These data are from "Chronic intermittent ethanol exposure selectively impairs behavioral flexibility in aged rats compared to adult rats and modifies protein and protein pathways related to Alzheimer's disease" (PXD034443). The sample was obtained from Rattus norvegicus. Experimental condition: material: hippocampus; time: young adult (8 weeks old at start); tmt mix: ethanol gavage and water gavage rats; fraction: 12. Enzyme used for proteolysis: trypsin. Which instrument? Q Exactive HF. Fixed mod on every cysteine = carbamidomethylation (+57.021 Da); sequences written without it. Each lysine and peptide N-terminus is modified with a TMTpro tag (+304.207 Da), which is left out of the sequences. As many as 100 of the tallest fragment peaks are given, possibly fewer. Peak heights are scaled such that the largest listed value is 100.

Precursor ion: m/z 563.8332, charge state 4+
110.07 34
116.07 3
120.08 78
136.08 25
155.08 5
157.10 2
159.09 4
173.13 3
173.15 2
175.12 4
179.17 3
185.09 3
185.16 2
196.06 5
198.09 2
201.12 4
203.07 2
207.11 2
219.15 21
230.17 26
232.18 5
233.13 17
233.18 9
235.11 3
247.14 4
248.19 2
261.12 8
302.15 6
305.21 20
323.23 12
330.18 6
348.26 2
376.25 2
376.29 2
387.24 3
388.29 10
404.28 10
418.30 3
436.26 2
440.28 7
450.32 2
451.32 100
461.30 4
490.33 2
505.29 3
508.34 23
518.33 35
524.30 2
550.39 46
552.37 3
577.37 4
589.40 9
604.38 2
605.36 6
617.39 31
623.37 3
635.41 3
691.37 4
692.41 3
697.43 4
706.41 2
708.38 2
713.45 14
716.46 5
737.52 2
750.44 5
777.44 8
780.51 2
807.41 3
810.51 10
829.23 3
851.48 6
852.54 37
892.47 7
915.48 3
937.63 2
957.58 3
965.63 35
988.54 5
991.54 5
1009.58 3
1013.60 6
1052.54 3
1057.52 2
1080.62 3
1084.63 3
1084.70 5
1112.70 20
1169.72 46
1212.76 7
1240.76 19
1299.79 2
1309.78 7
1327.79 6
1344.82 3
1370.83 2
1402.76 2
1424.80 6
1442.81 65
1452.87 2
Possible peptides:
#1 KDIFGASDPYVK (prob. 0.99)
PTMs: only the fixed ones
Intensity explained: 56%
Cleavages seen: 11 of 11
Protein match: HECT-type E3 ubiquitin transferase (Nedd4l, F1LRN8)
Location: 35-46
Stretches of unproven order: none
Fragment assignments: y1+ at 451.32 | y2+ at 550.39 | y3+ at 713.45 | y4+ at 810.51 | b1+ at 737.52 | b2+ at 852.54 | b3+ at 965.63 | b4+ at 1112.70 | b5+ at 1169.72 | b6+ at 1240.76 | b7+ at 1327.79 | b8+ at 1442.81 | b7-H2O+ at 1309.78 | b8-H2O+ at 1424.80 | a3+ at 937.63 | a4+ at 1084.70 | a6+ at 1212.76 | a7+ at 1299.79 | internal-SD at 203.07 | internal-PY-CO at 233.13 | internal-PY at 261.12 | immonium F at 120.08 | immonium Y at 136.08 | intact tag at 305.21